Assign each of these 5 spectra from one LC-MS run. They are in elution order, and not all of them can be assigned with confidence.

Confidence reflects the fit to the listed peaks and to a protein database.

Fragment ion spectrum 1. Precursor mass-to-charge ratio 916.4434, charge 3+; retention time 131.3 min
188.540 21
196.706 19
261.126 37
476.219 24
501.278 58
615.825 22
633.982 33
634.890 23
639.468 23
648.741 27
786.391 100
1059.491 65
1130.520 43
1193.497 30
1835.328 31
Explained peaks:
y4: 501.278
y7: 786.391
y10: 1059.491
y11: 1130.520
b4: 476.219
b12: 1193.497
internal M(ox)I: 261.126
Shortlist:
* NM(ox)ITGAAQM(ox)DGAILVVAGTDGPMPQTR (60%)
* none of these (40%)

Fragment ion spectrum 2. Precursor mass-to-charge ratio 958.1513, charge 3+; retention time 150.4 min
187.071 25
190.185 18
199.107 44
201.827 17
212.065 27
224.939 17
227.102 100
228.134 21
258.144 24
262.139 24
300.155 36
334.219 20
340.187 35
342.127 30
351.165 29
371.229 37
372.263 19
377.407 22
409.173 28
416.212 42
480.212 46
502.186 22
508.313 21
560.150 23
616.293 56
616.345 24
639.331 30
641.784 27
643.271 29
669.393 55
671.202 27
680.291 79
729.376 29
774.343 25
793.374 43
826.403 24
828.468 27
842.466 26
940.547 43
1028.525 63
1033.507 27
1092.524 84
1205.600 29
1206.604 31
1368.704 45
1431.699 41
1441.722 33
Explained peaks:
y2: 262.139
y3: 409.173
y4: 480.212
y6: 680.291
y7: 793.374
y10: 1092.524
y11: 1205.600
y13: 1431.699
b2: 258.144
b3: 371.229
b6: 669.393
b9: 940.547
b14: 1441.722
y4-CH4SO: 416.212
y6-CH4SO: 616.293
y7-CH4SO: 729.376
y8-CH4SO: 842.466
y10-CH4SO: 1028.525
internal EIG: 300.155
internal PEI: 340.187
internal DPE: 342.127
internal PEIGEL: 639.331
y11 M+1: 1206.604
Shortlist:
* KEIAQVGTISANNDPEIGELIAEAM(ox)DK (90%)
Modifications: oxidation on M25
Protein's organism: Chlorobaculum tepidum
Residues whose order the peaks leave open: K1-E2, A4-V6, G7-I9, S10-D14, P15-E16, G18-L20, A22-E23, D26-K27

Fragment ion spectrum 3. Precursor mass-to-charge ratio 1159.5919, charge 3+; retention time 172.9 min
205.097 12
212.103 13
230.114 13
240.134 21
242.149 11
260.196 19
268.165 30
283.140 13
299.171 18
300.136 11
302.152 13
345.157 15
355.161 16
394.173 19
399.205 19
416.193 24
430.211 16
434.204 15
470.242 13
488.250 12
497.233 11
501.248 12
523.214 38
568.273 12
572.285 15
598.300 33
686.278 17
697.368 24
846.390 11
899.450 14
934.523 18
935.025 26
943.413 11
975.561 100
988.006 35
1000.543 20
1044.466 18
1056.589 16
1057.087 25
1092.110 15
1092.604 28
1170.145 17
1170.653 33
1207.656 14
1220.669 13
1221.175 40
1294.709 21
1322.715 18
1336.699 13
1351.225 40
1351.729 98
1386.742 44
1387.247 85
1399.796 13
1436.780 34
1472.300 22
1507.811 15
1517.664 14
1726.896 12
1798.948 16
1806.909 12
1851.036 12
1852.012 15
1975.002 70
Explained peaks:
y2: 260.196
y10: 1207.656
y11: 1336.699
y17: 1806.909
y19: 1975.002
y19 2+: 988.006
b2: 205.097
Shortlist:
* FGVSAAPAVMAGAVMAAPAGEAAAAEEKTEFDVVLK (60%)
* none of these (40%)

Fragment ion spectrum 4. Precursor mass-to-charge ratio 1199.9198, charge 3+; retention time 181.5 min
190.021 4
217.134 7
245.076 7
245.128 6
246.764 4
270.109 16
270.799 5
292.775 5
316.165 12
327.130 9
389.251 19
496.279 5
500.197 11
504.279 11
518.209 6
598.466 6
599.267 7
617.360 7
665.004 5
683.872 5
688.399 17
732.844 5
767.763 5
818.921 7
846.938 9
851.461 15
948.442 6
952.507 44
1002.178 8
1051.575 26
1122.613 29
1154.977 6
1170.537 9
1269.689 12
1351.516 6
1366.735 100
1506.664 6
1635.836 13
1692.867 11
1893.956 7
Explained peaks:
y3: 389.251
y4: 504.279
y5: 617.360
y6: 688.399
y7: 851.461
y8: 952.507
y9: 1051.575
y10: 1122.613
y11: 1269.689
y12: 1366.735
y12 2+: 683.872
y15: 1635.836
y16: 1692.867
y16 2+: 846.938
y18: 1893.956
b5: 518.209
b9: 948.442
b5-H2O: 500.197
b6-H2O: 599.267
internal PF-CO: 217.134
internal DE: 245.076
internal PF: 245.128
internal PDG: 270.109
internal PFA: 316.165
internal NPD: 327.130
Shortlist:
* TTADEVLAM(ox)NPDGIFLSNGPGDPFAVTYAIDTIR (90%)
Modifications: oxidation on M9
Protein's organism: Chlorobaculum tepidum
Residues whose order the peaks leave open: T1-E5, V6-M9, N10-L16, S17-N18, P20-D22, T32-R34

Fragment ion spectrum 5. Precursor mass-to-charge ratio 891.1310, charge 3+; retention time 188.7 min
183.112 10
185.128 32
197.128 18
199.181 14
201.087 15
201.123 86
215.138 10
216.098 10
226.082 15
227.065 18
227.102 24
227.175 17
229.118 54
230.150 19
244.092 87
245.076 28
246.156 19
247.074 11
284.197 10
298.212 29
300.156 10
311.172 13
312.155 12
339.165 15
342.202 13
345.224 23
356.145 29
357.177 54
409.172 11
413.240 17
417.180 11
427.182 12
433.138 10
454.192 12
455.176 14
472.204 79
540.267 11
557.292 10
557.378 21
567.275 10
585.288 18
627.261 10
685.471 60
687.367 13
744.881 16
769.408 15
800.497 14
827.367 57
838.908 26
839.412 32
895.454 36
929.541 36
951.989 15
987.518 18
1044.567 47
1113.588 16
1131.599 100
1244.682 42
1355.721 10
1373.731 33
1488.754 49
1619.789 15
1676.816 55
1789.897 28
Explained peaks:
y2: 246.156
y3: 345.224
y5: 557.378
y6: 685.471
y7: 800.497
y8: 929.541
y9: 1044.567
y10: 1131.599
y11: 1244.682
y12: 1373.731
y12 2+: 687.367
y13: 1488.754
y13 2+: 744.881
y14: 1619.789
y15: 1676.816
y15 2+: 838.908
y16: 1789.897
y16 2+: 895.454
y17 2+: 951.989
y18 2+: 987.518
b2: 229.118
b3: 357.177
b4: 472.204
b5: 585.288
b7: 769.408
y10-H2O: 1113.588
y12-H2O: 1355.721
b3-H2O: 339.165
b4-H2O: 454.192
b4-NH3: 455.176
b5-H2O: 567.275
a2: 201.123
a5: 557.292
internal IA: 185.128
internal II-CO: 199.181
internal QD-CO: 216.098
internal DE-H2O: 227.065
internal II: 227.175
internal QD: 244.092
internal DE: 245.076
internal MD: 247.074
internal ILG: 284.197
internal IIA: 298.212
internal DII: 342.202
internal DIIA: 413.240
internal LGMD: 417.180
internal GMDE: 433.138
y15 2+ M+1: 839.412
Shortlist:
* DLQDIIAILGMDELSDEDKLVVAR (99%)
Modifications: none
Protein's organism: Chlorobaculum tepidum
Residues whose order the peaks leave open: D1-L2, L20-V21, A23-R24

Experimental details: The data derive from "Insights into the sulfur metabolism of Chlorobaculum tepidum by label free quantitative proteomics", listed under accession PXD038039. Organism of origin: Chlorobaculum tepidum TLS. The sample: material: whole cell lysate; time: 20 hours post incubation. Protease used: trypsin. Which fragmentation method? HCD.